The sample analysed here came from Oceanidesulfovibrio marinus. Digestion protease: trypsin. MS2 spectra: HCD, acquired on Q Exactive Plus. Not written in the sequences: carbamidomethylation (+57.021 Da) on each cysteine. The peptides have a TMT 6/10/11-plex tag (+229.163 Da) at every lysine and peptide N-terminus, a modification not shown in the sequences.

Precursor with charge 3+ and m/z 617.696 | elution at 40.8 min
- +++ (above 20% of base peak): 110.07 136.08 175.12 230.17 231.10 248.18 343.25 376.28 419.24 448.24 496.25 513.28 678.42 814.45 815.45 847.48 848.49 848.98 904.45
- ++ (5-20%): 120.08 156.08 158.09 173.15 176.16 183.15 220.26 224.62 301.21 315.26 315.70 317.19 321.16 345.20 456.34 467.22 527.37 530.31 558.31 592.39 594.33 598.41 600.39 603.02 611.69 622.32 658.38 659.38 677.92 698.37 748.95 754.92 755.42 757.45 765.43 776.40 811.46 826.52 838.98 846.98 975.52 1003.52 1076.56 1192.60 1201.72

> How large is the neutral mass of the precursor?
1850.066 Da, i.e. (m/z − 1.00728) × 3.

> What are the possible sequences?
LLAALDKGDGTYR, 0.99

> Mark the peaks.
- 175.12: y1
- 496.25: y4
- 513.28: y7++
- 698.37: y11++
- 754.92: y12++
- 343.25: b1
- 456.34: b2
- 527.37: b3
- 598.41: b4
- 826.52: b6
- 592.39: b7++
- 678.42: b9++
- 757.45: b11++
- 838.98: b12++
- 158.09: y1-NH3
- 321.16: y2-NH3
- 315.26: a1
- 611.69: prec-H2O+++
- 530.31: internal DKG
- 136.08: Y immonium
- 230.17: cleaved tag
- 755.42: y12++ 13C

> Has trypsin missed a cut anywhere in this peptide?
1 (after K7).

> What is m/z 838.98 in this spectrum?
Identity of m/z 838.98: b12++ - the first 12 residues (LLAALDKGDGTY), charge 2+.